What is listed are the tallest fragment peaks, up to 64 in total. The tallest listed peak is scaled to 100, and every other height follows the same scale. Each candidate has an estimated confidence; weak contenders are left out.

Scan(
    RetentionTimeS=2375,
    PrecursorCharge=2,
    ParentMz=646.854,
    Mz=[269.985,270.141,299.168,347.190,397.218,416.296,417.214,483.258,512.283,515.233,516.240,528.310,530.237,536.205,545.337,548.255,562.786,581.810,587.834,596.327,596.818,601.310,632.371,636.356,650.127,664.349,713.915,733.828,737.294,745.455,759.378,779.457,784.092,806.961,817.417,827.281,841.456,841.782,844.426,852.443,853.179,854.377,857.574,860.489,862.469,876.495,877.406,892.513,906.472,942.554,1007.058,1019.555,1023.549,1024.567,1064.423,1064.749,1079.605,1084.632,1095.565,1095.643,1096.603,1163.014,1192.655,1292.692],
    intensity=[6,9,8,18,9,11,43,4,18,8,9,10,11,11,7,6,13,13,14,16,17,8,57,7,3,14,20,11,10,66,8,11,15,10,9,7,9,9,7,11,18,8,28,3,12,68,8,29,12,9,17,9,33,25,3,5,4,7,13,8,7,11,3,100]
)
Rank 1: TPAFMISELKR
Probability: 0.99
Alternative assignments: none
Modified residues: none; Elemental formula: C58H97N15O16S; Intensity explained: 47%; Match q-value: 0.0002; Protein's organism: Caulobacter vibrioides; Order not fixed by the main ion series: P2-A3, L9-R11
Peak assignments: 416.296 (y3), 545.337 (y4), 632.371 (y5), 745.455 (y6), 876.495 (y7), 1023.549 (y8), 512.283 (y8^2+), 596.327 (y10^2+), 270.141 (b3), 417.214 (b4), 548.255 (b5), 877.406 (b8), 528.310 (y4-NH3), 530.237 (b5-H2O), 1292.692 (prec)

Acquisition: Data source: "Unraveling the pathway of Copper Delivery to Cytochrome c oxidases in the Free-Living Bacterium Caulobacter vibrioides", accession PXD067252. Sample origin: Caulobacter vibrioides NA1000. Digest: trypsin. Data acquired on timsTOF Pro.